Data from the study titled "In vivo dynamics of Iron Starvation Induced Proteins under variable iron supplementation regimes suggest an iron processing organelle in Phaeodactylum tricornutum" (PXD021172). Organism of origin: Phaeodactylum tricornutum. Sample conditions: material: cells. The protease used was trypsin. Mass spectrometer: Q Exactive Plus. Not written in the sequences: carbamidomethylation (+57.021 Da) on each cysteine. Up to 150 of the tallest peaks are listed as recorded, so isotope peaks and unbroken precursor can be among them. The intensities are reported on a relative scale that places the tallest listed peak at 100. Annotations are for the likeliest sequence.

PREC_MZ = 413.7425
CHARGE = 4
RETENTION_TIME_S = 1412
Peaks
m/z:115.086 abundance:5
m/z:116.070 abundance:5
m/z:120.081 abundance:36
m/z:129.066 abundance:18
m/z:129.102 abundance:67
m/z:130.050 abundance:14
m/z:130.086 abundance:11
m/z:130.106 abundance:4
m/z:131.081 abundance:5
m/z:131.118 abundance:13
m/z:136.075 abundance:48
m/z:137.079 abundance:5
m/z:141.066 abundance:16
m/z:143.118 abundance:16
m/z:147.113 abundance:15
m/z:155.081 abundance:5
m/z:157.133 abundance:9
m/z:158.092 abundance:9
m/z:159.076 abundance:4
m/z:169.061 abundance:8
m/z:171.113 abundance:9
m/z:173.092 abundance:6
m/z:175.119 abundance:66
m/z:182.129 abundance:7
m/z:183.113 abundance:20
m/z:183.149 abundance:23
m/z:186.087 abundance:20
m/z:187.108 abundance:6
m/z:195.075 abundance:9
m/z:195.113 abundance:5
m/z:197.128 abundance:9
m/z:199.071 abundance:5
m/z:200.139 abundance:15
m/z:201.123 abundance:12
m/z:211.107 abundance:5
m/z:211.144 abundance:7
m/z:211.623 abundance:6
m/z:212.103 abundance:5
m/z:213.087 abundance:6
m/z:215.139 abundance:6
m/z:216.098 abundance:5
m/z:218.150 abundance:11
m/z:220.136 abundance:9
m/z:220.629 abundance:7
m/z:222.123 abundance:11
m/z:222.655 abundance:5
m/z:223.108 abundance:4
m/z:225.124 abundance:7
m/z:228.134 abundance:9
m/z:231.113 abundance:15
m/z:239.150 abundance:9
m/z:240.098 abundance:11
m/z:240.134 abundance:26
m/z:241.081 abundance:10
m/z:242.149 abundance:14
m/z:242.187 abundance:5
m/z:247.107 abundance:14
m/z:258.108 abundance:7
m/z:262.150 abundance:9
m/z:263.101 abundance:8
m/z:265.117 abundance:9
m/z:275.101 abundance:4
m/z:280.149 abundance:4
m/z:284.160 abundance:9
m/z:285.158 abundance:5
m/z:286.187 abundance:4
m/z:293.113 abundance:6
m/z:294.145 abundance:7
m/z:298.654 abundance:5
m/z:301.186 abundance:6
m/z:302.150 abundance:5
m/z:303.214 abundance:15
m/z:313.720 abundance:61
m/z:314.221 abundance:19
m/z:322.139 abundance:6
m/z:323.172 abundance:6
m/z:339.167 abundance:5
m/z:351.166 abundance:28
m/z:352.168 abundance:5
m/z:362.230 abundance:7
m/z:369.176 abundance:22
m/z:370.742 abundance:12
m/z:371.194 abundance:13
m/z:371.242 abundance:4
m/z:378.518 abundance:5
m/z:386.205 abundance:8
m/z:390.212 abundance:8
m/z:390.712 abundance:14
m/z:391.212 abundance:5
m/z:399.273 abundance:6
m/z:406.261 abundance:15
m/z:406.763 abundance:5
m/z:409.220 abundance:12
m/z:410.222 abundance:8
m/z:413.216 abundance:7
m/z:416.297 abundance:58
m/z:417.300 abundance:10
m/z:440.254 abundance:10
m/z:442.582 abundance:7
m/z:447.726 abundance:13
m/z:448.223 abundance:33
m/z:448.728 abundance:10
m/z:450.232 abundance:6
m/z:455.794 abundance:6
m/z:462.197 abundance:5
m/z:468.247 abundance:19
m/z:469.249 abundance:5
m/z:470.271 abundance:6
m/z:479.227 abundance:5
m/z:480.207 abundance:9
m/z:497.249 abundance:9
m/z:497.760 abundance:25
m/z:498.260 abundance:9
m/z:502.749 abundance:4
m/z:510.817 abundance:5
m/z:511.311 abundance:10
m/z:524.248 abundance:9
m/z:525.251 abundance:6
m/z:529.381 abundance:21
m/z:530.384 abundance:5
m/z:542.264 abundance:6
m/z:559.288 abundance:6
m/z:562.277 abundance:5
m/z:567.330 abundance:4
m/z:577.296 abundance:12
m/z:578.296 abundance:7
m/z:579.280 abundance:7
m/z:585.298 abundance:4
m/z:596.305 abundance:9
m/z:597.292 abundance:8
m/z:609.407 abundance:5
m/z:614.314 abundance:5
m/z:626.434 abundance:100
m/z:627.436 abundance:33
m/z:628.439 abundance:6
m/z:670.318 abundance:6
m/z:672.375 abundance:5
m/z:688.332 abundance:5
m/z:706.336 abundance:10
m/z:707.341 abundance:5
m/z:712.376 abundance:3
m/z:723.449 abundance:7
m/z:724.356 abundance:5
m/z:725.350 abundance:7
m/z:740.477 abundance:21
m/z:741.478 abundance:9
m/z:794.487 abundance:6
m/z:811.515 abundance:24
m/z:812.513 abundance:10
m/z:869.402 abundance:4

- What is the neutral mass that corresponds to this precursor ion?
  1650.941 Da, i.e. (m/z − 1.00728) × 4.

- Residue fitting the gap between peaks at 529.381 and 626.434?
  The residue matching the gap of 97.053 is proline (P), residue mass 97.053.

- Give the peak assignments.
  y_1 = 175.119; y_2 = 303.214; y_3 = 416.297; y_4 = 529.381; y_5 = 626.434; y_5²⁺ = 313.720; y_6 = 740.477; y_6²⁺ = 370.742; y_7 = 811.515; y_7²⁺ = 406.261; y_8²⁺ = 455.794; b_3 = 386.205; b_5 = 614.314; y_1-NH3 = 158.092; y_2-NH3 = 286.187; y_3-NH3 = 399.273; y_3-NH3²⁺ = 200.139; y_5-NH3 = 609.407; y_6-NH3 = 723.449; y_6-NH3²⁺ = 362.230; y_7-NH3 = 794.487; y_9-NH3²⁺ = 511.311; b_2-H2O = 239.150; b_2-NH3 = 240.134; b_2-H2O²⁺ = 120.081; b_3-NH3 = 369.176; b_4-NH3 = 468.247; b_5-H2O = 596.305; b_5-NH3 = 597.292; b_5-H2O²⁺ = 298.654; b_6-H2O = 724.356; b_6-NH3 = 725.350; internal-VA-CO = 143.118; internal-VA = 171.113; internal-PI-CO = 183.149; internal-AN = 186.087; internal-PI = 211.144; internal-NP = 212.103; internal-QV = 228.134; internal-EQ-H2O = 240.098; internal-LK = 242.187; internal-EQ = 258.108; internal-VAN = 285.158; internal-QVAN = 413.216; y_5²⁺+i = 314.221; y_6²⁺+i = 371.242; y_7²⁺+i = 406.763; y_3+i = 417.300; b_4-NH3+i = 469.249; y_4+i = 530.384; y_5+i = 627.436; y_5+2i = 628.439; y_6+i = 741.478; y_7+i = 812.513

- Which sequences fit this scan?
  QKEVEQVANPILKR
Conf.: secure, 99%
Runners-up: none found

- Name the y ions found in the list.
  y1, y2, y3, y4, y5, y6, y7 and y8.

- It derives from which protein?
  Heat shock protein 70 (PTTT1_LOCUS41370, A0A8J9TUV8), residues 226 to 239.

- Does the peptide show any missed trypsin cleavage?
  2 altogether: after K2 and K13.